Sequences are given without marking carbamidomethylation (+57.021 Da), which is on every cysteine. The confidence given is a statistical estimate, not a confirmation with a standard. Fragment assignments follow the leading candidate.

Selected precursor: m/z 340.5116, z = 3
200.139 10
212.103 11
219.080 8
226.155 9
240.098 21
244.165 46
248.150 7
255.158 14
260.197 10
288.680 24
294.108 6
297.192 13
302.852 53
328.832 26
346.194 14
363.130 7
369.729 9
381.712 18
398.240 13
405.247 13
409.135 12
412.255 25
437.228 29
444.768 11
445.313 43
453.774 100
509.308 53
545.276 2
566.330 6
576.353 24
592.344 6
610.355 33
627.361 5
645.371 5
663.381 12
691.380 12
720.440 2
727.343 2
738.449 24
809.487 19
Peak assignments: b2-H2O at 240.098, y2 at 260.197, y5++ at 288.680, y6++ at 346.194, y7++ at 381.712, y8-NH3++ at 437.228, y4 at 445.313, y5 at 576.353, y6 at 691.380
Peptide call: EQADMGKLK, probability 0.99
Calculated mass: 1018.5117 Da
Precursor mass error: +1.2 ppm
Intensity explained: 26%
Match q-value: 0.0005
Observed mass: 1018.513 Da
Order not shown by the fragments: E1-Q2, G6-K7, L8-K9
Probable co-eluting peptide: IPAKTPPAPK/3 at m/z 340.55, with y2 at 244.165, y4 at 412.255, y5 at 509.308, y6 at 610.355, y7 at 738.449, y8 at 809.487

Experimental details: Protein digestion was performed with trypsin. Precursors were fragmented using HCD; instrument: Orbitrap Exploris 480.